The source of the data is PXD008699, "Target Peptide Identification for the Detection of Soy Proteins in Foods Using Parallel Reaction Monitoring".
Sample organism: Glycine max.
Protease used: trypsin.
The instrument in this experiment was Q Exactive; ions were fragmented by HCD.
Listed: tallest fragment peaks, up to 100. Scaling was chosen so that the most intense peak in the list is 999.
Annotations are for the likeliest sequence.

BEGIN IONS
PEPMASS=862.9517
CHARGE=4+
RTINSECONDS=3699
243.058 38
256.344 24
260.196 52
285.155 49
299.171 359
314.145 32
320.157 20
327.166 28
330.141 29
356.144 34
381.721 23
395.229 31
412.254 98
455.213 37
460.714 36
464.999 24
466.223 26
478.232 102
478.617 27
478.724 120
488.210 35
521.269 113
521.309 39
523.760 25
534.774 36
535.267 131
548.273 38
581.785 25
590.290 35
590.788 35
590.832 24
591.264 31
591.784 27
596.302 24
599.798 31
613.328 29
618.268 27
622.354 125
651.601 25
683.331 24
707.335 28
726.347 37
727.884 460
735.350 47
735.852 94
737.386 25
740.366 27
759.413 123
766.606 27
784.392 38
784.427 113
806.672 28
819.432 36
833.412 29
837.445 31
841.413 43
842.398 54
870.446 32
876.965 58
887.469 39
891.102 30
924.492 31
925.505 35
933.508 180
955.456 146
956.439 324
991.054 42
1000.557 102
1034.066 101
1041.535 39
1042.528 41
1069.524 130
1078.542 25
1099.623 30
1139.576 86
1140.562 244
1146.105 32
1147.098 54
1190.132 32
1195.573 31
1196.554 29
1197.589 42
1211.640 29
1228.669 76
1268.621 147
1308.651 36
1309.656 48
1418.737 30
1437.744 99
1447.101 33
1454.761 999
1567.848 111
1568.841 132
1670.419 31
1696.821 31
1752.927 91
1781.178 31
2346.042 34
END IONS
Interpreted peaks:
mz,ion
260.196,y2
285.155,internal-IGN
299.171,internal-NLA
314.145,internal-AGAN
330.141,internal-GANS
356.144,internal-PEE
412.254,internal-LLNA
455.213,internal-PEEV
478.724,b9++
488.210,b4
521.309,y4
535.267,b10++
590.290,b12-H2O++
590.788,b12-NH3++
622.354,y5
726.347,b15-H2O++
727.884,y12++
735.350,b15++
735.852,b15++ isotope
759.413,y6
784.427,y13++
842.398,b8
870.446,y7-NH3
876.965,y15++
887.469,y7
933.508,y16++
956.439,b9
1000.557,y8
1041.535,a10
1069.524,b10
1099.623,y9
1140.562,b11
1146.105,y21-NH3++
1190.132,y22++
1197.589,b12
1211.640,y10-NH3
1228.669,y10
1268.621,b13
1437.744,y12-NH3
1454.761,y12
1567.848,y13
1568.841,y13 isotope
1752.927,y15
What it could be:
1. TN(+0.98)DRPSIGNLAGANSLLNALPEEVIQHTFNLK via the M+1 peak, probability 0.90
Modified residues: deamidation on N2
Elemental formula: C150H243N43O50
Theoretical neutral mass: 3446.7794 Da
Protein match: Glycinin G2 (GY2, P04405)
Protein positions: 426-457
Taxon: Glycine max
Measured neutral mass: 3447.778 Da (M+1 peak)
Stretches of unproven order: T1-R4, P5-G8, N14-S15, N18-A19, P21-E22, F29-N30, L31-K32